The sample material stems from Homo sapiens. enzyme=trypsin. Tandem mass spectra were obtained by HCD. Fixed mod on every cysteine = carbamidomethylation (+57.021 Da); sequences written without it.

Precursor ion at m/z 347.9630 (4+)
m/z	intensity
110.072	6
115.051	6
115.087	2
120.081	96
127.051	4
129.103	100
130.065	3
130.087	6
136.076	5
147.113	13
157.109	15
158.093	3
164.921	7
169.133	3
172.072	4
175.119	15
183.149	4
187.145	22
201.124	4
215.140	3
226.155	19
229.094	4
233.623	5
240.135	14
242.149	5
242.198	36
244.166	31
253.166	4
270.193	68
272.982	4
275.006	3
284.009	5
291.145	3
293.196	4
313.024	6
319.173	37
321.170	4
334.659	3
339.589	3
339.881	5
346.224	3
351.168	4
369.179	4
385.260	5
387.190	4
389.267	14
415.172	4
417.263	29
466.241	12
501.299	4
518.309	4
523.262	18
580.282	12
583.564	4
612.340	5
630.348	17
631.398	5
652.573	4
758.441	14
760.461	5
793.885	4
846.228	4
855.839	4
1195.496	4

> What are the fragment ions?
y(1) +K	147.113
y(2) +P	244.166
y(4) +EK	501.299
y(5) +E	630.348
y(6) +K	758.441
b(2) +RL	270.193
b(3) +F	417.263
b(4) +T	518.309
b(5) +L	631.398
y(1)-H2O	129.103
y(1)-NH3	130.087
y(2)-H2O	226.155
y(4)-H2O 2+	242.149
y(5)-H2O	612.340
b(2)-NH3	253.166
a(2)	242.198
a(3)	389.267
int. TL-CO	187.145
int. TL	215.140
int. KEE-H2O	369.179
int. KEE	387.190
imm. F	120.081

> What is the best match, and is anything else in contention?
1) RLFTLKEEKPK - confident

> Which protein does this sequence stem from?
ADP-ribosylation factor-like protein 6-interacting protein 1 (ARL6IP1, Q15041), residues 125 to 135.